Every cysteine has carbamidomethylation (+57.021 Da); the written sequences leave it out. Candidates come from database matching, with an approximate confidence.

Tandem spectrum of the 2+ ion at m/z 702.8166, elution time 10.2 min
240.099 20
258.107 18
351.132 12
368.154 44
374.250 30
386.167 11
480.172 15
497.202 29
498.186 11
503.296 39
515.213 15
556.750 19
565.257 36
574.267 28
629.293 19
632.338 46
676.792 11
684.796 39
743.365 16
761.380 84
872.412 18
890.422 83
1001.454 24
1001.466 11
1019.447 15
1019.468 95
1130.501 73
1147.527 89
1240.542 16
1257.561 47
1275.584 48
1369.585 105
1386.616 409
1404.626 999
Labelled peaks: b2-H2O (240.099) | b2 (258.107) | b3-H2O (368.154) | y3 (374.250) | b3 (386.167) | b4-H2O (497.202) | b4-NH3 (498.186) | y4 (503.296) | b4 (515.213) | y9-H2O++ (565.257) | y9++ (574.267) | y10-H2O++ (629.293) | y5 (632.338) | y6-H2O (743.365) | y6 (761.380) | y7-H2O (872.412) | y7 (890.422) | y8-H2O (1001.454) | y8 (1019.468) | y9-NH3 (1130.501) | y9 (1147.527) | y10-H2O (1257.561) | y10 (1275.584) | parent (1404.626)
What it could be:
#1 EQQEEEEEARK (near certain)
PTMs: none
Monoisotopic mass: 1403.6165 Da
Intensity explained: 75%
Backbone bonds with an ion: 8 of 10
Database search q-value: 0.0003
Measured neutral mass: 1403.619 Da
Residues whose order the peaks leave open: A9-K11

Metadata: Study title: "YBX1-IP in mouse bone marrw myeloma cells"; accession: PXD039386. Source organism: Mus musculus. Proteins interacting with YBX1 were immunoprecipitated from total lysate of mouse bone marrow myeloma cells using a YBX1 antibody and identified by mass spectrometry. The sample: material: bone marrow myeloma cells; treatment: immunoprecipitation with anti-YBX1 antibody; extract: YBX1 immunoprecipitate, in-gel trypsin digest. The proteins had been digested by trypsin. The mass spectrometer used was Q Exactive HF, with CID as the fragmentation method.